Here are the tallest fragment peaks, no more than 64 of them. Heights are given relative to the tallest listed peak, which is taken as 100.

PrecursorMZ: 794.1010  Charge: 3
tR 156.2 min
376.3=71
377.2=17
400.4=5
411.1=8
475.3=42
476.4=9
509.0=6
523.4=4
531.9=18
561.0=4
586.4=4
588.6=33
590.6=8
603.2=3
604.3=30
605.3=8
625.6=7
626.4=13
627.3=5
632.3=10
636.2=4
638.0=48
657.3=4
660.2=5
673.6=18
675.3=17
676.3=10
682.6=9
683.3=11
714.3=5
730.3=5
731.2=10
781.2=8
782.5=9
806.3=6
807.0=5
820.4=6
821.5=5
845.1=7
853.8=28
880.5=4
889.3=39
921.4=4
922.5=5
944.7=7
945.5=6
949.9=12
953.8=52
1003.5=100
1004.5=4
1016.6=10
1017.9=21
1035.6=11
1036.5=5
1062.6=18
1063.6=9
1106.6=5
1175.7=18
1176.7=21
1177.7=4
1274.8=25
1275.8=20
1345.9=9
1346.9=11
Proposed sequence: (+229.16)-AGTIFDN(+0.98)IIVANDMAEVK(+229.16), 90%
Chemical formula: C100[13C]8H176N22[15N]2O33S
Calculated monoisotopic mass: 2379.2761 Da
Mass error: +2.1 ppm
Matched intensity: 69%
Cleavages seen: 9 of 17
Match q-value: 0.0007
Protein: Calnexin 1 (PAPYR_8154, A0ABQ8UFE8)
Species: Paratrimastix pyriformis
Ion assignments:
376.3=71 = y1
377.2=17 = y1 isotope
400.4=5 = ?
411.1=8 = ?
475.3=42 = y2
476.4=9 = y2 isotope
509.0=6 = ?
523.4=4 = ?
531.9=18 = b8++
561.0=4 = ?
586.4=4 = y3-H2O
588.6=33 = b9++
590.6=8 = ?
603.2=3 = ?
604.3=30 = y3
605.3=8 = y3 isotope
625.6=7 = ?
626.4=13 = ?
627.3=5 = ?
632.3=10 = ?
636.2=4 = ?
638.0=48 = b10++
657.3=4 = ?
660.2=5 = ?
673.6=18 = b11++
675.3=17 = ?
676.3=10 = ?
682.6=9 = ?
683.3=11 = ?
714.3=5 = ?
730.3=5 = ?
731.2=10 = ?
781.2=8 = ?
782.5=9 = ?
806.3=6 = ?
807.0=5 = ?
820.4=6 = ?
821.5=5 = ?
845.1=7 = ?
853.8=28 = b14++
880.5=4 = ?
889.3=39 = b15++
921.4=4 = y6
922.5=5 = ?
944.7=7 = b16-H2O++
945.5=6 = ?
949.9=12 = ?
953.8=52 = b16++
1003.5=100 = b17++
1004.5=4 = ?
1016.6=10 = ?
1017.9=21 = ?
1035.6=11 = y7
1036.5=5 = y7 isotope
1062.6=18 = b8
1063.6=9 = b8 isotope
1106.6=5 = y8
1175.7=18 = b9
1176.7=21 = ?
1177.7=4 = ?
1274.8=25 = b10
1275.8=20 = b10 isotope
1345.9=9 = b11
1346.9=11 = ?

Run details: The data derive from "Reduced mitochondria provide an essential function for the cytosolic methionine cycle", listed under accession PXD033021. Species sampled: Paratrimastix pyriformis. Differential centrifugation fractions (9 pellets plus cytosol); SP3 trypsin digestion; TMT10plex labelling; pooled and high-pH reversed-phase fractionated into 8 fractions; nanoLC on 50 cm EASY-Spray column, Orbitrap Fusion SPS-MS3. The proteins had been digested by trypsin. Note that the data were acquired on Orbitrap Fusion with CID fragmentation. The fragment scans are low resolution (about ±0.5 m/z).